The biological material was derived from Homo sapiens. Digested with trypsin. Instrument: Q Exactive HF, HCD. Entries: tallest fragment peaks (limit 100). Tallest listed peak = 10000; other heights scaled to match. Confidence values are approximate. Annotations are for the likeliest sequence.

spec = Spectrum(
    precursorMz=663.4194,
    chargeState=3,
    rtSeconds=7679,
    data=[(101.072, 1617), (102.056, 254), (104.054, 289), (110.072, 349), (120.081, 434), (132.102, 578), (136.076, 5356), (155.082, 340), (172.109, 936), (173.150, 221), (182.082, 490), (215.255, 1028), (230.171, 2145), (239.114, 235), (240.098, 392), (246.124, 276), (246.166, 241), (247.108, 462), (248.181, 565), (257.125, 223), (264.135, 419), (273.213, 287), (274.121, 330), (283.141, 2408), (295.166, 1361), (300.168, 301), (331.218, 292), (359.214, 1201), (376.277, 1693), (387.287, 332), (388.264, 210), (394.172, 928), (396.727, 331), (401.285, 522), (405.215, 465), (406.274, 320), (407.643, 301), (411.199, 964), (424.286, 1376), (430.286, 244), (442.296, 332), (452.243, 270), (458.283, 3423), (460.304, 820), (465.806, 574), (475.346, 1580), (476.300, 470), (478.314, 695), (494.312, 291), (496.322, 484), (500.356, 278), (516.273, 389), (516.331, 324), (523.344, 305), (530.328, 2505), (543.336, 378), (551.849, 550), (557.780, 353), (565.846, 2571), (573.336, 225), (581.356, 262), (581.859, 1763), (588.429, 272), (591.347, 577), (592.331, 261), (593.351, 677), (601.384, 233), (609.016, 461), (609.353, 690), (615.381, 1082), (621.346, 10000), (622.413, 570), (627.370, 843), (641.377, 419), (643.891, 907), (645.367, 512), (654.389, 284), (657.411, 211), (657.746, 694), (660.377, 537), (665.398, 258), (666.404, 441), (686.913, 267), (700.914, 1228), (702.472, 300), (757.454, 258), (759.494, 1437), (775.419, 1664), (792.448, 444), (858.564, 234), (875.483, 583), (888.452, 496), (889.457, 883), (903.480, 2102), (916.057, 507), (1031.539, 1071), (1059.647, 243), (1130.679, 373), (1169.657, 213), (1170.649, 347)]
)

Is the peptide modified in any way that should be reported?
Yes. What should be reported: a TMT 6/10/11-plex tag on the N-terminus, a TMT 6/10/11-plex tag on K1 and a TMT 6/10/11-plex tag on K12.

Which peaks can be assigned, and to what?
376.277 is y1, 475.346 is y2, 588.429 is y3, 702.472 is y4, 759.494 is y5, 858.564 is y6, 401.285 is b3 2+, 465.806 is b4 2+, 1059.647 is b5, 530.328 is b5 2+, 1130.679 is b6, 565.846 is b6 2+, 615.381 is b7 2+, 643.891 is b8 2+, 700.914 is b9 2+, 757.454 is b10 2+, 1170.649 is y9-NH3, 657.411 is precursor-H2O 3+, 657.746 is precursor-NH3 3+, 102.056 is imm(E), 230.171 is intact tag

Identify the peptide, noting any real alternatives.
(+229.16)-K(+229.16)TLEEAVGNIVK(+229.16)
Confidence in the match: 99%

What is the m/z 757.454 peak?
The ion observed at m/z 757.454 is b10 2+. It represents the first 10 residues (KTLEEAVGNI), charge 2+.